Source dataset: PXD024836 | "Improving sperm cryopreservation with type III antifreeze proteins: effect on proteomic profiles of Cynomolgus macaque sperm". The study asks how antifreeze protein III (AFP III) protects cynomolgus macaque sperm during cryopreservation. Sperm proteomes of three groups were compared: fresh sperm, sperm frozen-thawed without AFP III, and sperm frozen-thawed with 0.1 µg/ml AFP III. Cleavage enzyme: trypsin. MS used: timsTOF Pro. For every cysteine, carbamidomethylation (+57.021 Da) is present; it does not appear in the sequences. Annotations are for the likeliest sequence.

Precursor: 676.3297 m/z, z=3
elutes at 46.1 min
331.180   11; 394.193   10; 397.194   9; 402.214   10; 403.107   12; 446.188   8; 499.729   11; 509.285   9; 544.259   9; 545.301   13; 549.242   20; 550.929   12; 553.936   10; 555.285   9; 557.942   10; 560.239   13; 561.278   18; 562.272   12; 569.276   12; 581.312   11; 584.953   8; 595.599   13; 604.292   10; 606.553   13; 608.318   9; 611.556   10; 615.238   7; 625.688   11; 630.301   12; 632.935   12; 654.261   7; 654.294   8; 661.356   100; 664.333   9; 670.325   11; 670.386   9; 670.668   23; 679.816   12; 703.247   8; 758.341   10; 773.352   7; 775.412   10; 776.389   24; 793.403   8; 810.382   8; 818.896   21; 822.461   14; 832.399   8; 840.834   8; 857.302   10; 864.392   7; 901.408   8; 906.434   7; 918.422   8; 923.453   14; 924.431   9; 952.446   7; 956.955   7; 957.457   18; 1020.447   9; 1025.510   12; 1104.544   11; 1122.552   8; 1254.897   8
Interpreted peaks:
331.180	y5 2+
544.259	b10-NH3 2+
560.239	int(PYQGN)
561.278	y9 2+
661.356	y5
670.325	p-H2O 3+
670.668	p-NH3 3+
776.389	y6
832.399	y14-NH3 2+
906.434	b8
918.422	b16-NH3 2+
923.453	y7
1104.544	b10
Shortlist:
1) AFKPYQGNPTFDPEFIR, probability 90%
Calculated mass: 2025.9949 Da; Error: -13.6 ppm; Intensity explained: 33%; Neutral mass: 2025.967 Da; Stretches of unproven order: A1-N8, P9-T10, P13-R17